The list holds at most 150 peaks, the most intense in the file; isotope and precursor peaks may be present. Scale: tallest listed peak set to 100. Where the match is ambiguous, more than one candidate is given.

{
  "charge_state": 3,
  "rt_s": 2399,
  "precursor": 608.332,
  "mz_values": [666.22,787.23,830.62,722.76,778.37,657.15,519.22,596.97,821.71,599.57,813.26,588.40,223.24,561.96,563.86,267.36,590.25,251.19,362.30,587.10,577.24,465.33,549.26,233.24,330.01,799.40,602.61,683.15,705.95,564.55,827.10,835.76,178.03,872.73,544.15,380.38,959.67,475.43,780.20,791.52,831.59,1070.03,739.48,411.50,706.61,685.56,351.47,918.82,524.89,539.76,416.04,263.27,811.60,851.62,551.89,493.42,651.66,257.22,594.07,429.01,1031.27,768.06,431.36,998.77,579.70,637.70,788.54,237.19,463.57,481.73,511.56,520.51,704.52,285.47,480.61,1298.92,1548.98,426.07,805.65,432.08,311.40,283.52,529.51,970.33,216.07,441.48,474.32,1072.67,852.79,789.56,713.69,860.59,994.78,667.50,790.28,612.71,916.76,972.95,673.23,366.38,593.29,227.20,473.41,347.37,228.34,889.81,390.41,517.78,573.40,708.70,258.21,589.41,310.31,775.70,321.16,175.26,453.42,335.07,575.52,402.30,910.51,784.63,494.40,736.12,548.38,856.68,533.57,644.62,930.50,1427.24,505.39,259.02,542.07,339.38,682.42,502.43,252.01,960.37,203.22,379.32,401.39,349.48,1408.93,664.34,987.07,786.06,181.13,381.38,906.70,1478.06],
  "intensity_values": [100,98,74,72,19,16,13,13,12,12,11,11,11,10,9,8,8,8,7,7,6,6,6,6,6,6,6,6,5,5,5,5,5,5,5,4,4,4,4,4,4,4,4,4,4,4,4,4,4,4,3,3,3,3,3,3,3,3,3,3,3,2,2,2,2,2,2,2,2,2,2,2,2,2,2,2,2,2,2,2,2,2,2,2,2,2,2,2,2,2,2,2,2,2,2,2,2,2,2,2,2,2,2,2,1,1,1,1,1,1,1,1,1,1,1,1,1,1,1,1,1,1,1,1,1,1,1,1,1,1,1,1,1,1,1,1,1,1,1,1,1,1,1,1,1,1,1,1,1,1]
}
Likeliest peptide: YSELGSVKEELELAKK, secure, 99%
Modified residues: none | Theoretical neutral mass: 1821.9724 Da | Explained intensity: 59% | Bonds covered: 10 of 15 | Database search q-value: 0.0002 | Neutral mass: 1821.974 Da | Stretches of unproven order: Y1-S2, V7-K8, E12-L13
Identified fragments:
588.40,y5
959.67,y8
480.61,y8(2+)
594.07,y10(2+)
637.70,y11(2+)
666.22,y12(2+)
722.76,y13(2+)
787.23,y14(2+)
251.19,b2
380.38,b3
493.42,b4
561.96,b10(2+)
739.48,b13(2+)
1548.98,b14
257.22,y2-18
657.15,y12-18(2+)
519.22,y14-18(3+)
821.71,y15-18(2+)
233.24,b2-18
362.30,b3-18
223.24,a2
778.37,y14-18(2+) or y14-17(2+)
830.62,y7 or y15(2+)
381.38,b3 isotope
494.40,b4 isotope
589.41,y5 isotope

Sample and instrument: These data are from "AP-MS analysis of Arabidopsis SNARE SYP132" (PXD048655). The sample was sourced from Arabidopsis thaliana. Recorded for this sample: material: plasma membrane fraction, GFP-trap co-immunoprecipitate. Proteolytic enzyme: trypsin. Acquisition details: instrument LTQ Orbitrap Elite, fragmentation CID. MS2 resolution: low (0.5 m/z tolerance).